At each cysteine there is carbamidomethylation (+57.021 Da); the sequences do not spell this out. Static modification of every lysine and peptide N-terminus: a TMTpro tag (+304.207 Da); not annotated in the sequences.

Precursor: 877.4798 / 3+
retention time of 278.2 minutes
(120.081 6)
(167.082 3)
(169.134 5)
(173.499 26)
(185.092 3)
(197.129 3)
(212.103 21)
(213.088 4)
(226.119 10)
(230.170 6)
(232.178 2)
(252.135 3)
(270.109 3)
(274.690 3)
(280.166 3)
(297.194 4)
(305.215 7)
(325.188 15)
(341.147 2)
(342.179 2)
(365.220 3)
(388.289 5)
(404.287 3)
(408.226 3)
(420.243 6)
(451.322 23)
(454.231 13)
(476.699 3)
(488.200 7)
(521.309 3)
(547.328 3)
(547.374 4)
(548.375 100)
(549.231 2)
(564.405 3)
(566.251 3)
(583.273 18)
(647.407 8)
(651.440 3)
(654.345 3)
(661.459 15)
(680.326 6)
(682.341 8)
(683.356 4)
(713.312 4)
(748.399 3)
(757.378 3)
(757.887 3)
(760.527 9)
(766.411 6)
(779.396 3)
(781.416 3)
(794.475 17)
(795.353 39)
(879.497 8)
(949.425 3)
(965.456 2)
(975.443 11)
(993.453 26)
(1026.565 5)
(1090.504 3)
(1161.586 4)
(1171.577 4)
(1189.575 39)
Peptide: DMEDPTPVPNIEEVVLPK - 99%
Elemental formula: C105[13C]14H194N22[15N]4O37S | Calculated mass: 2629.4170 Da | Mass error: +0.2 ppm | Bonds covered: 10 of 17 | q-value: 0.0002 | Order taken from the database: M2-E3, P5-T6, P9-V14
Peak annotations:
  548.375 y2
  795.353 b4
  1189.575 b8
  993.453 b6
  451.322 y1
  212.103 int(PN)
  583.273 int(PNIEE)
  661.459 y3
  325.188 int(PNI)
  454.231 int(PNIE)
  975.443 b6-H2O
  760.527 y4
  682.341 int(PNIEEV)
  305.215 whole tag
  680.326 b3
  420.243 b1
  169.134 int(PV-CO)
  1161.586 a8
  213.088 int(DP)
  197.129 int(PV)
  1090.504 b7
  521.309 int(PVPNI)
  185.092 int(DP-CO)
  408.226 int(PVPN)
  274.690 y2^2+
  965.456 a6

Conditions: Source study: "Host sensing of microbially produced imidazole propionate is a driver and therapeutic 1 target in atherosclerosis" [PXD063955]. Sample from Mus musculus. Protease: trypsin. Spectra from Orbitrap Fusion, fragmentation method HCD.